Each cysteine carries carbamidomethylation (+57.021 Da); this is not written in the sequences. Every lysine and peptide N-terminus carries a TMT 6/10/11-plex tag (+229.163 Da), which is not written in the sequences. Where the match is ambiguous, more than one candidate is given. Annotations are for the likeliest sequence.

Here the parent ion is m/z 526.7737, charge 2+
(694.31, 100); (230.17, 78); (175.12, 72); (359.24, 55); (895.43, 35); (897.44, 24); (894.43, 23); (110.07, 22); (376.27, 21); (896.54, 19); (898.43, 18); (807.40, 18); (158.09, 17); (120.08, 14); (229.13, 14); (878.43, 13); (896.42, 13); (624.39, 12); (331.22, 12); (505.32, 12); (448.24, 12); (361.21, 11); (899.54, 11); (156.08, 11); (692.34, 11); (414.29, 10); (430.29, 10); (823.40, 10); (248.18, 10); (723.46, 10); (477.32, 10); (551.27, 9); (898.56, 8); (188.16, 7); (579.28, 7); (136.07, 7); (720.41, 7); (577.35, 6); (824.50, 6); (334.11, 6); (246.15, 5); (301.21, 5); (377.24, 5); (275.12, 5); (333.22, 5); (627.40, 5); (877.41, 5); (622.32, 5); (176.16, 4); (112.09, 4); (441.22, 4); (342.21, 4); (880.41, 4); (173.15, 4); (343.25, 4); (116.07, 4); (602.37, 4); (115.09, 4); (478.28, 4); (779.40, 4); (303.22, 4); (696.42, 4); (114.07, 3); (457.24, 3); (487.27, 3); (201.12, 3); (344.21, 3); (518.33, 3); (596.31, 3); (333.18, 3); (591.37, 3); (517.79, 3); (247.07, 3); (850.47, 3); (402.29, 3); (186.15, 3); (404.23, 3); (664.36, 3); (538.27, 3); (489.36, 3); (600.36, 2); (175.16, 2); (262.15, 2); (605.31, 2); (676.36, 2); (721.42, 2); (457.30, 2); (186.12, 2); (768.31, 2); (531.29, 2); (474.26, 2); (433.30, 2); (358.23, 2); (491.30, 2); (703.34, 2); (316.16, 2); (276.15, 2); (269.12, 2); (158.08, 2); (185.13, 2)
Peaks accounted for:
m/z 175.12: y1
m/z 246.15: y2
m/z 359.24: y3
m/z 474.26: y4
m/z 605.31: y5
m/z 692.34: y6
m/z 361.21: b1
m/z 448.24: b2
m/z 579.28: b3
m/z 694.31: b4
m/z 807.40: b5
m/z 878.43: b6
m/z 158.09: y1-NH3
m/z 229.13: y2-NH3
m/z 342.21: y3-NH3
m/z 457.24: y4-NH3
m/z 333.22: a1
m/z 779.40: a5
m/z 334.11: int. SMD
m/z 112.09: immonium R-NH3
m/z 230.17: whole tag
Best match: MSMDIAR
Certainty: secure, 99%
Competing matches: none
Modifications: only the fixed ones; Chemical formula: C40[13C]4H78N11[15N]O13S2; Calculated mass: 1051.5357 Da; Error: -2.7 ppm; Matched intensity: 46%; Observed mass: 1051.533 Da

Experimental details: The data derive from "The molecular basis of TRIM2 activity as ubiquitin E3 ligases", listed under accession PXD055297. Organisms in this study: Homo sapiens and Mus musculus. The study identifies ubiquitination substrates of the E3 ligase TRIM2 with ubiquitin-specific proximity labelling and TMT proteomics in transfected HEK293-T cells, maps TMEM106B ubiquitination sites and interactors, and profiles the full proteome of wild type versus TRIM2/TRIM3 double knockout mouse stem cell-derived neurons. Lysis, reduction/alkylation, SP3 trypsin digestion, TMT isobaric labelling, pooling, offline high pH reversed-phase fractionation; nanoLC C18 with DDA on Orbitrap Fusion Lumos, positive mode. Cleaved with trypsin. Fragmentation technique: HCD.